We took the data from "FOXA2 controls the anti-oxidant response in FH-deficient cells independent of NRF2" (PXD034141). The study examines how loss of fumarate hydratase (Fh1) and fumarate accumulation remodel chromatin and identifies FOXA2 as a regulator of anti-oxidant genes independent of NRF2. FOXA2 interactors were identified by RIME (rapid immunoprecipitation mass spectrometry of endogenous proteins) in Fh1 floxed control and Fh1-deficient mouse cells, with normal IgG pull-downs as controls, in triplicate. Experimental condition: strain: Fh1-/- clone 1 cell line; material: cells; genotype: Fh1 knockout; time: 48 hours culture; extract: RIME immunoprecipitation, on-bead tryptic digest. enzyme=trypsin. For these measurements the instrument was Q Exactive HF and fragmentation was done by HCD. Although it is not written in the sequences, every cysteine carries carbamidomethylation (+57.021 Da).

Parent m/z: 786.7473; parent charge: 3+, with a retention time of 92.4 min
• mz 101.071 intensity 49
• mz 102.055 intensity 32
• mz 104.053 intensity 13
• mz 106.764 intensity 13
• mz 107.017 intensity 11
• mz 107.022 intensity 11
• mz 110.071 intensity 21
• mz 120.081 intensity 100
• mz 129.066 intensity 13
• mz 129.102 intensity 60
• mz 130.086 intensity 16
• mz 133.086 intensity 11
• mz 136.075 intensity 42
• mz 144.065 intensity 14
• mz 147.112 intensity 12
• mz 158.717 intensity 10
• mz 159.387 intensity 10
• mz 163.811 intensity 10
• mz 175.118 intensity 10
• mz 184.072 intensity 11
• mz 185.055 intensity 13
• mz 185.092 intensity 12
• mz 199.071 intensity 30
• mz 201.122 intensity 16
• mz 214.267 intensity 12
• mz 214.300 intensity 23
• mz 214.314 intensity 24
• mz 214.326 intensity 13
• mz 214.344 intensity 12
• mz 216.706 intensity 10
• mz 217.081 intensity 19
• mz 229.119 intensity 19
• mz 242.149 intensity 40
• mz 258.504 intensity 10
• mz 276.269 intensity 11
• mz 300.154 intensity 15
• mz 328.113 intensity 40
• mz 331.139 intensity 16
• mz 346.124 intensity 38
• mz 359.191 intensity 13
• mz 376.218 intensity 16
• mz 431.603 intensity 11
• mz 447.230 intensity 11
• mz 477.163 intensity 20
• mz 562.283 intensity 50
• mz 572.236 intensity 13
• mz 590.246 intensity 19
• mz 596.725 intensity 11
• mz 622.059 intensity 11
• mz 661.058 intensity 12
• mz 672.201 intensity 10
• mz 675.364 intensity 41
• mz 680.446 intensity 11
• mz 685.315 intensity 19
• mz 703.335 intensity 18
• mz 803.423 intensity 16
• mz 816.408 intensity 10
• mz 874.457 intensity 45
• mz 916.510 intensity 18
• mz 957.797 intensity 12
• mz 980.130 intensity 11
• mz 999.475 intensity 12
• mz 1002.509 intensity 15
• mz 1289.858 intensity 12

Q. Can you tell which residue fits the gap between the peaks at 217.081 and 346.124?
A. Taking the difference yields 129.043, in agreement with glutamate (E), residue mass 129.043.

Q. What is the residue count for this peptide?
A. Length: 21 residues.

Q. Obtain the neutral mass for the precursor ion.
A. First m/z − 1.00728, then × 3: 2357.220 Da.

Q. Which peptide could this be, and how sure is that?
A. DTEMLLLQVEALQAQLGEQTK - confident

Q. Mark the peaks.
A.
- imm. Q, 101.071
- imm. E, 102.055
- imm. M, 104.053
- y1-H2O, 129.102
- y1-NH3, 130.086
- y1, 147.112
- b2-H2O, 199.071
- b2, 217.081
- VEA internal, 300.154
- b3-H2O, 328.113
- b3, 346.124
- y3-NH3, 359.191
- y3, 376.218
- b4, 477.163
- y5, 562.283
- b5-H2O, 572.236
- b5, 590.246
- y6, 675.364
- b6-H2O, 685.315
- b6, 703.335
- y7, 803.423
- b7, 816.408
- y8, 874.457
- y9, 1002.509

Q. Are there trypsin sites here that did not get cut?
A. No missed sites.

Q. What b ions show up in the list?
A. b2, b3, b4, b5, b6 and b7.

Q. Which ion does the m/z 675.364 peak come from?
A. The m/z 675.364 peak is y6, meaning the last 6 residues (LGEQTK), charge 1+.

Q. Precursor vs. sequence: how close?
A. Calculated m/z 786.7456 implies an error of +2.2 ppm.